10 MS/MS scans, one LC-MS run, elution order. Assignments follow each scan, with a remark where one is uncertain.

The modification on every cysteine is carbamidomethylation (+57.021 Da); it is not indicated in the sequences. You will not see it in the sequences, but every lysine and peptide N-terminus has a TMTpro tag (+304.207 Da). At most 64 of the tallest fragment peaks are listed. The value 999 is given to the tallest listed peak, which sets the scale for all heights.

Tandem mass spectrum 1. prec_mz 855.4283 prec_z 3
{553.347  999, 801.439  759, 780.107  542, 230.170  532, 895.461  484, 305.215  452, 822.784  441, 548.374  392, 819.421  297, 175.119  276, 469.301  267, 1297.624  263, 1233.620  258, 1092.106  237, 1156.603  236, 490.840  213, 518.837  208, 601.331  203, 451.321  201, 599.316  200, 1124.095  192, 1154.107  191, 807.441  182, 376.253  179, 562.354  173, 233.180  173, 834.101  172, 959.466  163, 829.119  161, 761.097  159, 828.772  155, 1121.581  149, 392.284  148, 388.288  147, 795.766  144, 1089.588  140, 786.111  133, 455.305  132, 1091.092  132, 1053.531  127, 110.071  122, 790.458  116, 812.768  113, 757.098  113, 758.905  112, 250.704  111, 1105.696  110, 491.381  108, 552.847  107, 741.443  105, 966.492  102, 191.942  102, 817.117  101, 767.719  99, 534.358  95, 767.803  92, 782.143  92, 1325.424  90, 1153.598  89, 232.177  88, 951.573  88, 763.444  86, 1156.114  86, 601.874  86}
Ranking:
#1 AKEVS(+79.97)PM(+15.99)SAPNM(+15.99)PSIER 0.98
Share of listed intensity explained: 31%
Source protein: Voltage-dependent R-type calcium channel subunit alpha-1E (Cacna1e, Q61290)
Protein positions: 733-749
Neutral mass: 2563.263 Da
Residues whose order the peaks leave open: K2-E3, S5-A9, P10-M12, P13-E16
Fragment ions:
553.347 b5-H3PO4^2
895.461 y8-CH4SO
305.215 tag ion
175.119 y1
469.301 b3^2
1297.624 y12-CH4SO
518.837 b4^2
601.331 y5
376.253 b1
834.101 prec-CH4SO^3
959.466 y8
1053.531 y10-CH4SO
1105.696 b5-H3PO4
601.874 b6-H3PO4^2

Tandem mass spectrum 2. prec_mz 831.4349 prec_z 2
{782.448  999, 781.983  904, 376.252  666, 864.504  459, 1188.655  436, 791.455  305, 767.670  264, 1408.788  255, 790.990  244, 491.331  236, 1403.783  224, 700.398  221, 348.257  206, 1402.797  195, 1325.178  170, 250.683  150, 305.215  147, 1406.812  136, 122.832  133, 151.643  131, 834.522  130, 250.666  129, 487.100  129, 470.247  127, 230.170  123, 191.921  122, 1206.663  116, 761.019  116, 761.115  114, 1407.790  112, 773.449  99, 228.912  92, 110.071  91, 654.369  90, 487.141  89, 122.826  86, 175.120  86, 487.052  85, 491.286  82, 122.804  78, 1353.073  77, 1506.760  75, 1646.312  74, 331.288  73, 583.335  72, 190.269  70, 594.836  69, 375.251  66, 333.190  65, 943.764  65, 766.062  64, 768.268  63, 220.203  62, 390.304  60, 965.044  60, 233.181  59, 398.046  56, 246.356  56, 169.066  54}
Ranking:
#1 APSAS(+79.97)PLAIHASR 0.85
#2 APS(+79.97)ASPLAIHASR 0.10
The doubt is over which residue is modified.
Share of listed intensity explained: 38%
Source protein: MICAL-like protein 1 (Micall1, Q8BGT6)
Protein positions: 492-504
Neutral mass: 1660.855 Da
Residues whose order the peaks leave open: P2-S5, P6-L7, A11-S12
Fragment ions, assuming the first:
782.448 prec-H3PO4^2
376.252 b1
864.504 y8
1188.655 y12-H3PO4
700.398 b5-H3PO4
348.257 a1
305.215 tag ion
470.247 y4
110.071 imm. H
654.369 y6
175.120 y1
583.335 y5
594.836 y12-H3PO4^2
333.190 y3

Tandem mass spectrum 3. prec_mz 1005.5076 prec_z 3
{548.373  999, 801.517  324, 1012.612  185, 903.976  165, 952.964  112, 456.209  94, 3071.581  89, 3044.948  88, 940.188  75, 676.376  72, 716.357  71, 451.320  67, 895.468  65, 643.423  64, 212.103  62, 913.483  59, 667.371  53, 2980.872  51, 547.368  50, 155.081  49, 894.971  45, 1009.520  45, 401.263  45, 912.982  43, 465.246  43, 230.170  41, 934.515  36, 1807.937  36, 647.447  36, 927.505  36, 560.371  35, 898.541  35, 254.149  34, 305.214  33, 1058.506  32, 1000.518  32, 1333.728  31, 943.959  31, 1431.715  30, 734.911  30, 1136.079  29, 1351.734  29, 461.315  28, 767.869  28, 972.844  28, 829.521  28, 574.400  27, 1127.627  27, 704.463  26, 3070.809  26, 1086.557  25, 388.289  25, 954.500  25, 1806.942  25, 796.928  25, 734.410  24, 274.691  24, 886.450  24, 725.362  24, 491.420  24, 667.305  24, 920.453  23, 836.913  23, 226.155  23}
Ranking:
#1 RLS(+79.97)SVSHSQT(+79.97)PGSVDPNPGVPK 0.35
#2 RLS(+79.97)SVS(+79.97)HSQTPGSVDPNPGVPK 0.25
#3 RLS(+79.97)SVSHS(+79.97)QTPGSVDPNPGVPK 0.15
#4 RLSS(+79.97)VSHSQT(+79.97)PGSVDPNPGVPK 0.05
#5 another sequence or form 0.20
The doubt is over which residue is modified.
Source protein: G-protein coupled receptor 165 (Gpr165, Q3V3A3)
Protein positions: 404-425
Neutral mass: 3013.501 Da
Fragment ions, assuming the first:
548.373 y2
801.517 y5
1012.612 y7
952.964 b15-H3PO4^2
456.209 PGSVD internal
451.320 y1
643.423 b3-H3PO4
212.103 PN internal
155.081 PG internal
401.263 y5^2
465.246 PNPGV internal
647.447 y3
927.505 b5
898.541 y6-NH3
254.149 PGV internal
305.214 tag ion
1058.506 b17-H3PO4^2
734.911 y12^2 isotope
461.315 b1
972.844 prec-H3PO4^3
829.521 b5-H3PO4
574.400 b2
1127.627 y8
704.463 y4
734.410 y12^2
274.691 y2^2
725.362 b10-H3PO4^2

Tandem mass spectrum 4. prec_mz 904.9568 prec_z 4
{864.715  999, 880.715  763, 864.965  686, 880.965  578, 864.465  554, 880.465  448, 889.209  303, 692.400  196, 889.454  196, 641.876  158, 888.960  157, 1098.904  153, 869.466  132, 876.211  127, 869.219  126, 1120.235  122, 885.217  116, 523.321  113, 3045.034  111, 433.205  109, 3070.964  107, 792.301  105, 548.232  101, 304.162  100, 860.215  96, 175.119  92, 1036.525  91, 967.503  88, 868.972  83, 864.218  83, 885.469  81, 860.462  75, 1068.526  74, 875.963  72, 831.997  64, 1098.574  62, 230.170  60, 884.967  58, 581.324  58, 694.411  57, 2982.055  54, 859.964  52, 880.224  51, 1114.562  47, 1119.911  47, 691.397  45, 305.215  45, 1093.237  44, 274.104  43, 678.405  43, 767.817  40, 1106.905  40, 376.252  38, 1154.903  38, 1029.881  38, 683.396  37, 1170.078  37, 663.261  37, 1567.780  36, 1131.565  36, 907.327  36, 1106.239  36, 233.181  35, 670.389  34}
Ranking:
#1 AVSEVVRPAS(+79.97)TPPIM(+15.99)ASAIKDEDDEER 0.80
#2 AVSEVVRPAST(+79.97)PPIM(+15.99)ASAIKDEDDEER 0.05
The doubt is over which residue is modified.
Source protein: SRC kinase signaling inhibitor 1 (Srcin1, Q9QWI6)
Protein positions: 1125-1151
Neutral mass: 3615.798 Da
Fragment ions, assuming the first:
880.715 prec-H3PO4^4 isotope
880.965 prec-H3PO4^4 2nd isotope
880.465 prec-H3PO4^4
889.209 prec-CH4SO^4 isotope
692.400 b11-H3PO4^2
889.454 prec-CH4SO^4 2nd isotope
641.876 b10-H3PO4^2
888.960 prec-CH4SO^4
523.321 b7^2
433.205 y3
792.301 y6
548.232 y4
304.162 y2
175.119 y1
1036.525 y16-CH4SO^2
1068.526 y16^2
691.397 b4
305.215 tag ion
376.252 b1
663.261 y5
907.327 y7

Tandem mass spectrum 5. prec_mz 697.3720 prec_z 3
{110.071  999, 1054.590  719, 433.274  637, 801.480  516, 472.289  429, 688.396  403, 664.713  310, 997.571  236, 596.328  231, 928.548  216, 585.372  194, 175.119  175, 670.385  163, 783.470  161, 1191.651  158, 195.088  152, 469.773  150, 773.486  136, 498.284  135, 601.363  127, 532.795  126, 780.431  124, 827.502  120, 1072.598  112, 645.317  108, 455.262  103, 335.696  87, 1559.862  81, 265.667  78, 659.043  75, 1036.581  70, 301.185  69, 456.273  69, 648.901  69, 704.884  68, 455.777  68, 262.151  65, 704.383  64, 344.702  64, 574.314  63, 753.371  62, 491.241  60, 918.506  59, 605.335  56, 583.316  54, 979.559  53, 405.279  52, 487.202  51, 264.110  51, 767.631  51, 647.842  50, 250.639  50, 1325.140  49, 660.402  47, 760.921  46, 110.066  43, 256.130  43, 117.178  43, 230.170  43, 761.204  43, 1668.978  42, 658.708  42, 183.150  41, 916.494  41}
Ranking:
#1 QPASLHGS(+79.97)TELLPLSR 0.99
Share of listed intensity explained: 83%
Source protein: Rab GTPase-binding effector protein 2 (Rabep2, Q91WG2)
Protein positions: 173-188
Neutral mass: 2089.094 Da
Residues whose order the peaks leave open: P2-A3, E10-L11, P13-L14
Fragment ions:
110.071 imm. H
1054.590 y10-H3PO4
433.274 b1
801.480 b5
472.289 y4
688.396 b4
664.713 prec-H3PO4^3
997.571 y9-H3PO4
596.328 y11-H3PO4^2
928.548 y8
585.372 y5
175.119 y1
670.385 b4-H2O
783.470 b5-H2O
1191.651 y11-H3PO4
195.088 HG internal
469.773 b6^2
773.486 a5
498.284 b7^2
601.363 b3
532.795 b8-H3PO4^2
780.431 y15-H3PO4^2
827.502 y7
645.317 y11^2
455.262 y4-NH3
1559.862 y15-H3PO4
704.884 b11-H3PO4^2 isotope
455.777 y8-H2O^2
262.151 y2
704.383 b11-H3PO4^2
753.371 b11^2
583.316 b9-H3PO4^2
405.279 a1
647.842 b10-H3PO4^2
660.402 a4
760.921 b12-H3PO4^2
256.130 PAS internal

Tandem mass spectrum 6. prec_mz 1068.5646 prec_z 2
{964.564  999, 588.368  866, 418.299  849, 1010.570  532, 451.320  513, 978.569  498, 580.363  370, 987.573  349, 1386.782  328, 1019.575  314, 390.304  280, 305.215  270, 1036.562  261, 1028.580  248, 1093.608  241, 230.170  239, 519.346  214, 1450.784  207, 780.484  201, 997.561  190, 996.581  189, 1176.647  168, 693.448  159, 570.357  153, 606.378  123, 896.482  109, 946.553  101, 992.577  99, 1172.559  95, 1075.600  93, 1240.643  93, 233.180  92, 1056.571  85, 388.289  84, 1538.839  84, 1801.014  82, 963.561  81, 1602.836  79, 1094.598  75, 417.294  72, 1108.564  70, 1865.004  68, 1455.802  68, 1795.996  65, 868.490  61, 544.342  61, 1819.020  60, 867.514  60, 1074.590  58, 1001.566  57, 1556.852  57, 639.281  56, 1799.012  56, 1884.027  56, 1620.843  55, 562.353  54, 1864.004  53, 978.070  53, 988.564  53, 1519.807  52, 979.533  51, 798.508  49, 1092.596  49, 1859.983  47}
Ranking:
#1 ITS(+79.97)PLM(+15.99)EPSSIEK 0.99
Share of listed intensity explained: 63%
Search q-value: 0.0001
Source protein: Proteasome subunit alpha type-5 (Psma5, Q9Z2U1)
Protein positions: 54-66
Neutral mass: 2135.115 Da
Residues whose order the peaks leave open: P4-L5
Fragment ions:
964.564 y6
588.368 b3-H3PO4
418.299 b1
451.320 y1
580.363 y2
1386.782 y10-CH4SO
1019.575 prec-H3PO4^2
390.304 a1
305.215 tag ion
1036.562 prec-CH4SO^2
1093.608 y7
519.346 b2
1450.784 y10
780.484 y4
1176.647 y8-CH4SO
693.448 y3
896.482 b5
946.553 y6-H2O
1172.559 b7
1075.600 y7-H2O
1240.643 y8
1108.564 b7-CH4SO
868.490 a5
867.514 y5
1074.590 b7-H3PO4
1620.843 y12-H3PO4
562.353 y2-H2O
1519.807 y11-H3PO4
798.508 b5-H3PO4

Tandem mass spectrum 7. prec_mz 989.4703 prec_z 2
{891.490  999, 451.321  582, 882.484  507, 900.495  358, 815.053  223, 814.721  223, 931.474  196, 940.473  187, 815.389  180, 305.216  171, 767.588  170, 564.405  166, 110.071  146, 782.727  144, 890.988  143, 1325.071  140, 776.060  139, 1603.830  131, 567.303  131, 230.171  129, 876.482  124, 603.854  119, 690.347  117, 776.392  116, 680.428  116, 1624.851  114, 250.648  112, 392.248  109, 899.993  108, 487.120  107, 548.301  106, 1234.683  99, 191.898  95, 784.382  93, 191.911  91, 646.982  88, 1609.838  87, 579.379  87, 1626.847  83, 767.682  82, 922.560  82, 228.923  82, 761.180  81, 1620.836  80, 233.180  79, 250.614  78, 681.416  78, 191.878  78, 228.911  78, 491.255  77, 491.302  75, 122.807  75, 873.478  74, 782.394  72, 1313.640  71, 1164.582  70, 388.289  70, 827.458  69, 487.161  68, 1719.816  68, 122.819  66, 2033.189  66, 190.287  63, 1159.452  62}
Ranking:
#1 SSS(+79.97)WGS(+79.97)TEQLK 0.50
#2 SS(+79.97)SWGS(+79.97)TEQLK 0.30
#3 another sequence or form 0.20
The doubt is over which residue is modified.
Source protein: Protein FAM117B (Fam117b, Q3U3E2)
Protein positions: 266-276
Neutral mass: 1976.926 Da
Fragment ions, assuming the first:
451.321 y1
940.473 prec-H3PO4^2
305.216 tag ion
564.405 y2
392.248 b1
548.301 b3-H3PO4
1234.683 y8-H3PO4
922.560 y5

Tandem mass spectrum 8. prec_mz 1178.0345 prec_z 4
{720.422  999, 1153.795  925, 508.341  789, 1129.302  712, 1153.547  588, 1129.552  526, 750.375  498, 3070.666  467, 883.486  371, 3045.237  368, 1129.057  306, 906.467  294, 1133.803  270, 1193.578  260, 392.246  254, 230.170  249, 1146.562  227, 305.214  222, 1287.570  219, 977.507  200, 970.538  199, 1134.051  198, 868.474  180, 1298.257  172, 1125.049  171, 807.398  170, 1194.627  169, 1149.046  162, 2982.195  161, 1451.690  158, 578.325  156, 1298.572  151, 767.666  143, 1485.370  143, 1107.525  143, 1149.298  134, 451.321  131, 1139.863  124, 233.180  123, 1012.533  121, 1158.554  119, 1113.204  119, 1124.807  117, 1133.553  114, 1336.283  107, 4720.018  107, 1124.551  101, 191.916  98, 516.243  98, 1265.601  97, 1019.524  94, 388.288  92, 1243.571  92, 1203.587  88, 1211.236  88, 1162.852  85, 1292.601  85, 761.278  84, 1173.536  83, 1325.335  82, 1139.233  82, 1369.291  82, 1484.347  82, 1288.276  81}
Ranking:
#1 SWGDGVATDCCETTFIEDRS(+79.97)PTKDS(+79.97)LEYPDGK 0.85
#2 another sequence or form 0.15
Share of listed intensity explained: 48%
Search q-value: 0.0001
Source protein: Synapse differentiation-inducing gene protein 1 (Syndig1, A2ANU3)
Protein positions: 101-132
Neutral mass: 4708.109 Da
Residues whose order the peaks leave open: G3-D4, T8-D9, C10-S20, P21-D24, S25-L26, P29-D30
Fragment ions:
720.422 y4
1153.795 prec-H3PO4^4 isotope
508.341 y2
1153.547 prec-H3PO4^4
750.375 b4
883.486 y5
906.467 b6
1193.578 b9
392.246 b1
305.214 tag ion
1287.570 b20-H3PO4^2
977.507 b7
970.538 y12-H3PO4^2
807.398 b5
1194.627 y8-H3PO4
578.325 b2
451.321 y1
1012.533 y6
1019.524 y12^2
1292.601 y8
1173.536 prec-H2O^4

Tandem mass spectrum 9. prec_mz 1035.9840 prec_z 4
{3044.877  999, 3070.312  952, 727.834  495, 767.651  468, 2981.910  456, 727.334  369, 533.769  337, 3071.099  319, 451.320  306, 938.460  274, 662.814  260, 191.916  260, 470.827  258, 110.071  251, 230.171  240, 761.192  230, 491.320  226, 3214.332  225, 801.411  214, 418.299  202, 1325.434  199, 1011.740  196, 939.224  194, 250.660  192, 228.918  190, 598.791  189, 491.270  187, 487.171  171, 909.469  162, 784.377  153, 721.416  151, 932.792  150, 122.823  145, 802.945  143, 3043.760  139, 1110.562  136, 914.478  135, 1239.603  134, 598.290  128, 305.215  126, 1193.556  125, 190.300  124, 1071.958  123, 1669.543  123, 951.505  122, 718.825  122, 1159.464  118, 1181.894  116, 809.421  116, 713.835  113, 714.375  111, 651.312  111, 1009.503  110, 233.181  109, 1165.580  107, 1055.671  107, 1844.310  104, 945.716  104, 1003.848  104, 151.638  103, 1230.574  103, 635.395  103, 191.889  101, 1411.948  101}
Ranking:
#1 DFFSHQEEEIEEDSDLS(+79.97)DYGDDVDGKK 0.75
#2 DFFSHQEEEIEEDS(+79.97)DLSDYGDDVDGKK 0.20
The doubt is over which residue is modified.
Source protein: Sorting nexin-25 (Snx25, Q3ZT31)
Protein positions: 652-678
Neutral mass: 4139.907 Da
Fragment ions, assuming the first:
727.834 b9^2 isotope
727.334 b9^2
533.769 b6^2
451.320 y1
662.814 b8^2
470.827 y3^2
110.071 imm. H
801.411 b4
721.416 y8^2
802.945 y9^2
598.290 b7^2
305.215 tag ion
951.505 y12-H3PO4^2
718.825 b9-NH3^2
714.375 b3
1055.671 y4
635.395 y6^2

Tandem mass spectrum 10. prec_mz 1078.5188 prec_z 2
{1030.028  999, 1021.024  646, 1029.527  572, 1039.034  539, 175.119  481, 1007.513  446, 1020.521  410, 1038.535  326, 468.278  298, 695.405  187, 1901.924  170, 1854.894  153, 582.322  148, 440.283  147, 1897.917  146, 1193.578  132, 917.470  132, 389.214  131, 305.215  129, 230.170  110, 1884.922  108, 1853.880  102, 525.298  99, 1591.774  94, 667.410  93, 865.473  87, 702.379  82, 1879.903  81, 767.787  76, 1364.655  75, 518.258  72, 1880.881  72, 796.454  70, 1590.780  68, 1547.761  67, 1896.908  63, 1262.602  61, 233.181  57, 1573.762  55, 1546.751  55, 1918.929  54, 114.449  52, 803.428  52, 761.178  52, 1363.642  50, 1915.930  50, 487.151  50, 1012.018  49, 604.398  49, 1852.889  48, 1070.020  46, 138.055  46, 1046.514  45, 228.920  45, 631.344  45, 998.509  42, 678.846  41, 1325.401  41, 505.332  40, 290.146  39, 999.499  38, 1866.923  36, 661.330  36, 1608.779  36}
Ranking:
#1 YGGITS(+79.97)FENTAIEVDR 0.99
Share of listed intensity explained: 49%
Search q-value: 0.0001
Source protein: Sodium-dependent proline transporter (Slc6a7, Q6PGE7)
Protein positions: 611-626
Neutral mass: 2155.023 Da
Residues whose order the peaks leave open: none
Fragment ions:
1030.028 prec-H3PO4^2 isotope
1029.527 prec-H3PO4^2
175.119 y1
468.278 b1
695.405 b4
582.322 b3
440.283 a1
1193.578 y10
917.470 y8
389.214 y3
305.215 tag ion
525.298 b2
1591.774 y15-H3PO4 isotope
667.410 a4
865.473 b6-H3PO4
702.379 y6
1364.655 y12-H3PO4 isotope
518.258 y4
796.454 b5
1590.780 y15-H3PO4
1262.602 y11-H3PO4
803.428 y7
1363.642 y12-H3PO4
1046.514 y9
631.344 y5
290.146 y2

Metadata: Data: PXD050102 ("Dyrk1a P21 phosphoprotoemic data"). The sample is from Mus musculus. The study characterises knock-in mice carrying a human autism-linked Dyrk1a frameshift mutation (I48K) and tests whether early chronic lithium treatment rescues their phenotypes. Whole-brain phospho-proteomes were compared between wild-type and mutant mice, vehicle- or lithium-treated, at postnatal day 21. Only two fraction runs are deposited, so each run likely holds several conditions. Recorded for this sample: material: whole brain; time: postnatal day 21; extract: phosphopeptide immunoaffinity enrichment. The peptides result from digestion with trypsin. Fragmentation was carried out by HCD, with Orbitrap Fusion as the instrument.